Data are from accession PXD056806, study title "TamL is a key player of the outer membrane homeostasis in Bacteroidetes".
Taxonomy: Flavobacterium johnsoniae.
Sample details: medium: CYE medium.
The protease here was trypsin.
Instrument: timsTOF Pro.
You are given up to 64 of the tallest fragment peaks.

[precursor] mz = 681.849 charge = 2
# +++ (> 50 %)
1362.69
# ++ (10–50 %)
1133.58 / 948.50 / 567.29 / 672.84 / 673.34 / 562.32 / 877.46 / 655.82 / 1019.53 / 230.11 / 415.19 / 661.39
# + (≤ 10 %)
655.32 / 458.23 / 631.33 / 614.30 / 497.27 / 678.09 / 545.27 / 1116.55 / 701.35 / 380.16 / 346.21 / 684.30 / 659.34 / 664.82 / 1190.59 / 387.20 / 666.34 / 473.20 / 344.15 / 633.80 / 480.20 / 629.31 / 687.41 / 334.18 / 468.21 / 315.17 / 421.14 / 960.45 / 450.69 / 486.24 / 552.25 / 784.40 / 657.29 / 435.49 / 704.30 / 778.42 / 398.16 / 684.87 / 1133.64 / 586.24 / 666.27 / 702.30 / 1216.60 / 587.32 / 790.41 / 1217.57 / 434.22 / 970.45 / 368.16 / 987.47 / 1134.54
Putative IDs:
1) TQNAATDVKDATK (0.99)
Chemical formula: C55H95N17O23 | Calculated mass: 1361.6787 Da | Matched intensity: 66% | Backbone bonds with an ion: 9 of 12 | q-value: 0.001 | From protein: Late embryogenesis abundant protein (SAMN05444388_101126, A0A1M6RQP1) | Species: Flavobacterium johnsoniae | Measured neutral mass: 1361.683 Da
Peak annotations:
434.22	y4
562.32	y5 +K
661.39	y6 +V
877.46	y8 +TD
948.50	y9 +A
1019.53	y10 +A
1133.58	y11 +N
567.29	y11²⁺
631.33	y12²⁺ +Q
230.11	b2 +TQ
344.15	b3 +N
415.19	b4 +A
486.24	b5 +A
702.30	b7 +TD
1216.60	b12
1116.55	y11-NH3
398.16	b4-NH3
468.21	b5-H2O
684.30	b7-H2O
387.20	a4
672.84	precursor-H2O²⁺
673.34	precursor-NH3²⁺
1362.69	precursor
315.17	int. KDA